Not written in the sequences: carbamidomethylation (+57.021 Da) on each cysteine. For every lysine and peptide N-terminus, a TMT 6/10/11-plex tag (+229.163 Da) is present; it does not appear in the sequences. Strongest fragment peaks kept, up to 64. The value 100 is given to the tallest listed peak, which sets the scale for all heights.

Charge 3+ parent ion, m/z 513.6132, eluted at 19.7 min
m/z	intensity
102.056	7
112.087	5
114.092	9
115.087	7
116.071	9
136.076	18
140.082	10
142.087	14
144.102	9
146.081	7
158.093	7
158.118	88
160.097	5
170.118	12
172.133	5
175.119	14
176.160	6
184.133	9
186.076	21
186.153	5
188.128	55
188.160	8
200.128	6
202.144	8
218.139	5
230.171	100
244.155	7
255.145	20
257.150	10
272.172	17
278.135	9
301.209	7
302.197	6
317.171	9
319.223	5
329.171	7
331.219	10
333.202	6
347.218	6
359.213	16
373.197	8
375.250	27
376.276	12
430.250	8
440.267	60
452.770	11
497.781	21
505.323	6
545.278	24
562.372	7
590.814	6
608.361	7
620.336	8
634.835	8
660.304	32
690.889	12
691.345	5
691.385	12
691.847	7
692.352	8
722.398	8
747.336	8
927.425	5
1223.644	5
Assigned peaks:
230.171: tag ion
440.267: y5++
660.304: b4
545.278: b3
497.781: y6++
255.145: y2-NH3
136.076: immonium Y
272.172: y2
359.213: b1
175.119: y1
331.219: a1
747.336: b5
430.250: b2
158.093: y1-NH3
608.361: SYK internal
102.056: immonium E
590.814: y8++
112.087: immonium R-NH3
Call: EADDSYKPR (0.99)
PTMs: only the fixed ones | Monoisotopic mass: 1537.8142 Da | Explained intensity: 42% | Cleavages seen: 7 of 8 | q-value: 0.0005 | From protein: Telomerase protein component 1 (Tep1, P97499) | Residues: 2277-2285 | Species: Mus musculus | Residues whose order the peaks leave open: Y6-K7

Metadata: The sample comes from Mus musculus. The digest was prepared with trypsin. Fragmentation was carried out by HCD, with Q Exactive as the instrument.